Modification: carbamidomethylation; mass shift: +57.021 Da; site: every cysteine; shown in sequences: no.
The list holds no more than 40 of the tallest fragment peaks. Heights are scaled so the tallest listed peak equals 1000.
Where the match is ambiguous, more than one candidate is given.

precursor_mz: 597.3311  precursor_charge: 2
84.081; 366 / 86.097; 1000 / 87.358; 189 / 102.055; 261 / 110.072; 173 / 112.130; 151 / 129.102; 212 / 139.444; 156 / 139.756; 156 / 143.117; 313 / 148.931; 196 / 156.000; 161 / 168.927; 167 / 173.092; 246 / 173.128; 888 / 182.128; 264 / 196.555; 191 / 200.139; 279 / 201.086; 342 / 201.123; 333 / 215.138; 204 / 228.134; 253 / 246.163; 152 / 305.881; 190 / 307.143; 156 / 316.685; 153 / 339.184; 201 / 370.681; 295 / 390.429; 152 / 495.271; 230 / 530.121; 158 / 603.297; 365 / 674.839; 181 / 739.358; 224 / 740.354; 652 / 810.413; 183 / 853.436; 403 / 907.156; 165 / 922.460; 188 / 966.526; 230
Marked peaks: 603.297 y5, 740.354 y6, 370.681 y6 2+, 853.436 y7, 966.526 y8, 228.134 b2, 200.139 a2, 86.097 imm. L/I, 110.072 imm. H
Best match: QVIIHAGWNR
Match confidence: 0.90
Mods: none; Formula: C54H84N18O13; Monoisotopic mass: 1192.6465 Da; Intensity explained: 34%; Protein match: pancreatic elastase (CELA1, A0A671UDT7); Species: Sparus aurata; Neutral mass: 1192.648 Da

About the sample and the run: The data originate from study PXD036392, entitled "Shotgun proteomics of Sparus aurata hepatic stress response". Species sampled: Sparus aurata. Recorded for this sample: material: liver; trial: overcrowding; time: 54 days. Proteolytic enzyme: trypsin. Measurements were performed with Q Exactive as the instrument.